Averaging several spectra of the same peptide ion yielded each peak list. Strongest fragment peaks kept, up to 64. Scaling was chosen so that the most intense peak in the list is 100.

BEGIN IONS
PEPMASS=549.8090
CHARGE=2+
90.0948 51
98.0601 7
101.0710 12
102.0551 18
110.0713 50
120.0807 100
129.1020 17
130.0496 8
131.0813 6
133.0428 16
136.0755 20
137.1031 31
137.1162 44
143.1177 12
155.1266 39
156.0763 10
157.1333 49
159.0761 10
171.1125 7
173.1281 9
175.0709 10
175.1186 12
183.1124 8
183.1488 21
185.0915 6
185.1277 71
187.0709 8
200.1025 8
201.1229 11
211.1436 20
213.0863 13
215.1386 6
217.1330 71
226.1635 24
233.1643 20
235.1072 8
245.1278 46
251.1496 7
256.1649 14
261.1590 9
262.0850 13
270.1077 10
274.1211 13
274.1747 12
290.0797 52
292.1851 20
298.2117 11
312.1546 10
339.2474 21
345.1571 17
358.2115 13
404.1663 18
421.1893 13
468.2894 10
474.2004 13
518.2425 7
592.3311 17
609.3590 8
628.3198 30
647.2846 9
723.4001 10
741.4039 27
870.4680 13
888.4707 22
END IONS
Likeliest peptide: LPFIC[Carbamidomethyl]ELAK[Label:13C(6)15N(2)]
Match confidence: secure
Lower-ranked matches: -
Molecular formula: C45[13C]6H83N9[15N]2O13S | Species: Escherichia coli
Peak identities: 120.08 imm. F; 137.12 y1-H2O+; 155.13 y1+; 628.32 y5+; 741.40 y6+; 226.16 y2+; 888.47 y7+; 183.15 a2+; 339.25 y3+; 211.14 b2+; 102.06 imm. E; 133.04 imm. C(cam); 358.21 b3+; 474.20 int C[Carbamidomethyl]ELA; 421.19 int FIC[Carbamidomethyl]; 870.47 y7-H2O+; 723.40 y6-H2O+; 468.29 y4+; 647.28 int PFIC[Carbamidomethyl]E; 518.24 int PFIC[Carbamidomethyl]

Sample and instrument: In terms of species, the sample is from Escherichia coli. The fragments were produced by HCD.